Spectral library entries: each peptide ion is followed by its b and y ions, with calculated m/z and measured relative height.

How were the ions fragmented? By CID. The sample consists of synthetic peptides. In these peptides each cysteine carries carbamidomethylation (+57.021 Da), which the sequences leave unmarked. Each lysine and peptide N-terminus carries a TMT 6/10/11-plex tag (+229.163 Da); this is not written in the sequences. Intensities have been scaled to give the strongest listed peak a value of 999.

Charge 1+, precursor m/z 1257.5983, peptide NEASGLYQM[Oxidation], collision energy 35
(473.256;140) <b2>
(544.293;150) <b3>
(631.325;180) <b4>
(688.346;230) <b5>
(714.313;20) <y6>
(785.350;20) <y7>
(801.430;669) <b6>
(914.392;20) <y8>
(964.494;779) <b7>
(1092.552;999) <b8>

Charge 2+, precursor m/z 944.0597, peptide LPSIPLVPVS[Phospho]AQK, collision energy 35
(343.254;60) <b1>
(376.276;70) <y1>
(527.339;30) <b3>
(575.371;50) <y3>
(575.825;30) <y8++>
(624.352;10) <y9++>
(640.423;140) <b4>
(724.410;30) <y11++>
(742.370;30) <y4>
(772.936;20) <y12++>
(841.438;140) <y5>
(850.560;999) <b6>
(949.628;40) <b7>
(1037.559;10) <y7>
(1145.750;20) <b9>
(1150.643;60) <y8>
(1247.696;60) <y9>
(1447.812;30) <y11>
(1511.844;20) <b12>
(1544.865;30) <y12>

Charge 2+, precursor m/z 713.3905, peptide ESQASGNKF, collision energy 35
(359.213;130) <b1>
(426.742;20) <y6++>
(446.245;390) <b2>
(523.344;170) <y2>
(534.288;20) <y8++>
(574.303;430) <b3>
(630.851;999) <b8++>
(637.387;160) <y3>
(645.341;350) <b4>
(694.409;300) <y4>
(732.373;180) <b5>
(781.441;480) <y5>
(789.394;70) <b6>
(852.478;460) <y6>
(903.437;160) <b7>
(980.536;320) <y7>
(1067.568;190) <y8>

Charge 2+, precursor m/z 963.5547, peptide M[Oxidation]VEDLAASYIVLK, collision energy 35
(376.276;999) <y1>
(377.206;166) <b1>
(489.360;833) <y2>
(588.428;333) <y3>
(701.512;333) <y4>
(720.344;333) <b4>
(833.428;333) <b5>
(864.576;333) <y5>
(904.465;166) <b6>
(951.608;333) <y6>
(1022.645;333) <y7>
(1093.682;333) <y8>
(1206.766;666) <y9>
(1321.793;166) <y10>
(1338.681;166) <b10>
(1550.834;166) <b12>

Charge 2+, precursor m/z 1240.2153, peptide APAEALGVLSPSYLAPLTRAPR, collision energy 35
(469.297;34) <b3>
(499.310;11) <y4>
(598.340;261) <b4>
(600.358;34) <y5>
(622.859;11) <y11++>
(669.377;261) <b5>
(671.385;34) <y12++>
(714.902;57) <y13++>
(771.444;11) <y14++>
(782.461;261) <b6>
(810.494;102) <y7>
(820.978;34) <y15++>
(839.482;386) <b7>
(849.489;91) <y16++>
(881.532;148) <y8>
(906.031;68) <y17++>
(938.551;556) <b8>
(941.549;999) <y18++>
(994.616;136) <y9>
(1041.589;45) <y20++>
(1051.635;601) <b9>
(1069.115;204) <b19++>
(1090.115;806) <y21++>
(1104.633;238) <b20++>
(1138.667;488) <b10>
(1153.160;329) <b21++>
(1157.679;125) <y10>
(1244.711;11) <y11>
(1322.752;79) <b12>
(1341.764;307) <y12>
(1428.796;272) <y13>
(1485.815;204) <b13>
(1541.880;170) <y14>
(1598.899;136) <b14>
(1640.948;45) <y15>
(1669.936;250) <b15>
(1697.970;125) <y16>
(1766.989;45) <b16>
(1811.054;79) <y17>
(1882.091;182) <y18>
(1981.121;23) <b18>

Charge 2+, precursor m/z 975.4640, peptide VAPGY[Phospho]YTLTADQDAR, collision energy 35
(329.239;340) <b1>
(361.183;20) <y3>
(400.276;759) <b2>
(445.222;20) <y8++>
(489.242;440) <y4>
(497.328;20) <b3>
(554.350;40) <b4>
(604.269;150) <y5>
(675.306;190) <y6>
(698.793;20) <y11++>
(727.303;90) <y12++>
(775.830;50) <y13++>
(776.353;340) <y7>
(797.380;40) <b5>
(811.348;90) <y14++>
(889.437;150) <y8>
(960.443;90) <b6>
(990.485;120) <y9>
(1061.491;20) <b7>
(1153.548;110) <y10>
(1174.575;110) <b8>
(1275.622;30) <b9>
(1346.660;20) <b10>
(1396.578;40) <y11>
(1453.599;190) <y12>
(1461.686;589) <b11>
(1550.652;999) <y13>
(1589.745;60) <b12>
(1621.689;330) <y14>
(1704.772;370) <b13>
(1775.809;90) <b14>

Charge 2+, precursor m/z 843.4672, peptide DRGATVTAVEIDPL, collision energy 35
(344.182;33) <y3>
(345.197;82) <b1>
(457.266;82) <y4>
(465.764;65) <b7++>
(501.298;246) <b2>
(550.817;229) <b9++>
(558.320;49) <b3>
(586.308;33) <y5>
(615.338;393) <b10++>
(629.357;49) <b4>
(671.372;49) <y13++>
(685.377;65) <y6>
(729.393;65) <b12++>
(730.405;131) <b5>
(756.414;49) <y7>
(777.920;999) <b13++>
(930.521;82) <b7>
(1001.558;164) <b8>
(1100.626;197) <b9>
(1229.669;164) <b10>
(1341.737;65) <y13>
(1342.753;49) <b11>
(1457.780;16) <b12>

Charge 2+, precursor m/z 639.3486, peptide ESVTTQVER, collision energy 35
(304.162;30) <y2>
(359.213;380) <b1>
(403.230;50) <y3>
(416.730;10) <y7++>
(446.245;350) <b2>
(531.289;70) <y4>
(545.313;450) <b3>
(632.336;90) <y5>
(646.361;320) <b4>
(733.384;410) <y6>
(747.409;230) <b5>
(832.452;280) <y7>
(875.467;839) <b6>
(919.484;999) <y8>
(974.536;529) <b7>
(1103.578;919) <b8>

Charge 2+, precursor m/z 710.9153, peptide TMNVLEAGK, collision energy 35
(331.218;80) <b1>
(376.276;599) <y1>
(433.297;150) <y2>
(462.258;60) <b2>
(504.334;290) <y3>
(545.810;20) <y8++>
(576.301;200) <b3>
(633.377;999) <y4>
(675.370;230) <b4>
(746.461;549) <y5>
(788.454;210) <b5>
(845.529;90) <y6>
(917.496;260) <b6>
(959.572;110) <y7>
(988.534;110) <b7>
(1045.555;70) <b8>
(1090.613;110) <y8>

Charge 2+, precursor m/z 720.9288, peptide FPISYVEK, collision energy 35
(376.276;160) <y1>
(377.239;999) <b1>
(427.745;10) <y5++>
(474.291;50) <b2>
(505.318;100) <y2>
(532.813;20) <y7++>
(587.375;220) <b3>
(604.387;100) <y3>
(674.407;60) <b4>
(767.450;70) <y4>
(837.471;50) <b5>
(854.482;140) <y5>
(936.539;60) <b6>
(967.566;30) <y6>
(1064.619;989) <y7>
(1065.582;450) <b7>

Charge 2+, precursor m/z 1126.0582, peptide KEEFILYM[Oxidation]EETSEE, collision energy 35
(465.183;10) <y4>
(587.428;130) <b1>
(594.225;20) <y5>
(691.410;450) <b7++>
(716.471;150) <b2>
(723.268;80) <y6>
(764.928;260) <b8++>
(829.449;470) <b9++>
(845.513;260) <b3>
(870.303;90) <y7>
(893.971;919) <b10++>
(944.494;629) <b11++>
(988.010;300) <b12++>
(992.582;290) <b4>
(1033.367;100) <y8>
(1052.532;999) <b13++>
(1105.666;639) <b5>
(1146.451;20) <y9>
(1218.750;909) <b6>
(1259.535;30) <y10>
(1381.813;609) <b7>
(1406.603;20) <y11>
(1528.849;160) <b8>
(1535.646;10) <y12>
(1657.891;70) <b9>
(1664.688;10) <y13>
(1786.934;40) <b10>
(1887.981;10) <b11>

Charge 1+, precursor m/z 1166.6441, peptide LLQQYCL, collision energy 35
(343.254;100) <b1>
(455.196;20) <y3>
(456.338;290) <b2>
(583.254;20) <y4>
(584.397;559) <b3>
(711.313;30) <y5>
(712.456;919) <b4>
(824.397;40) <y6>
(875.519;999) <b5>
(1035.549;809) <b6>

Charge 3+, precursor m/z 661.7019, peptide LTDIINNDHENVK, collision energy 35
(343.254;70) <b1>
(359.718;20) <y4++>
(376.276;629) <y1>
(428.248;490) <y5++>
(444.302;40) <b2>
(475.344;340) <y2>
(485.761;60) <y6++>
(542.783;100) <y7++>
(559.329;729) <b3>
(589.387;999) <y3>
(599.804;180) <y8++>
(633.338;490) <b9++>
(672.413;330) <b4>
(697.859;639) <b10++>
(712.888;440) <y10++>
(718.430;759) <y4>
(754.881;500) <b11++>
(770.402;30) <y11++>
(785.497;340) <b5>
(804.415;350) <b12++>
(820.926;80) <y12++>
(855.489;170) <y5>
(899.540;180) <b6>
(970.516;50) <y6>
(1013.583;110) <b7>
(1084.558;30) <y7>
(1128.610;509) <b8>
(1198.601;30) <y8>
(1265.669;10) <b9>